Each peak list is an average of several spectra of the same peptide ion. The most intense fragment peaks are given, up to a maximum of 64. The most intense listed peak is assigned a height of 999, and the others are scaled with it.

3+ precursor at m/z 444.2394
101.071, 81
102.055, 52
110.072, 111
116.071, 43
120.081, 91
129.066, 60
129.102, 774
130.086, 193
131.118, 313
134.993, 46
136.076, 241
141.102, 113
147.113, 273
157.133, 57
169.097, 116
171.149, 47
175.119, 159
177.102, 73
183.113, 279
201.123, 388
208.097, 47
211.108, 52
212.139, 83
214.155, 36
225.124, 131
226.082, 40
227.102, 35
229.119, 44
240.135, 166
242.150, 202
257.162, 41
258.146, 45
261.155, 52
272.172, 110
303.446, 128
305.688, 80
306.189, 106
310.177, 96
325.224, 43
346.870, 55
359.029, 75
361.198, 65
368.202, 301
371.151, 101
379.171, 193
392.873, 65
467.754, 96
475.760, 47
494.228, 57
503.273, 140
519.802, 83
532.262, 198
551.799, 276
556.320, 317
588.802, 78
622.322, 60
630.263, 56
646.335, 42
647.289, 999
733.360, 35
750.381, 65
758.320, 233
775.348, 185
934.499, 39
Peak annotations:
147.113 → y1 +K
494.228 → y4 +AM[+15.9949]E
622.322 → y5 +K
750.381 → y6 +Q
934.499 → y8 +AI
467.754 → y8(2+)
503.273 → y9(2+) +A
551.799 → y10(2+) +P
368.202 → y10(3+)
229.119 → b2 +EV
129.102 → y1-H2O
130.086 → y1-NH3
258.146 → y2-H2O
733.360 → y6-NH3
519.802 → y10-CH4SO(2+)
211.108 → b2-H2O
102.055 → a1
201.123 → a2
240.135 → internal PAA
101.071 → immonium Q
Best candidate: EVPAAIQKAM[+15.9949]EK [0.99]
Molecular formula: C57H99N15O19S
Backbone bonds with an ion: 7 of 11
Organism: Escherichia coli

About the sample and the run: In terms of species, the sample is from Escherichia coli. How were the ions fragmented? By HCD.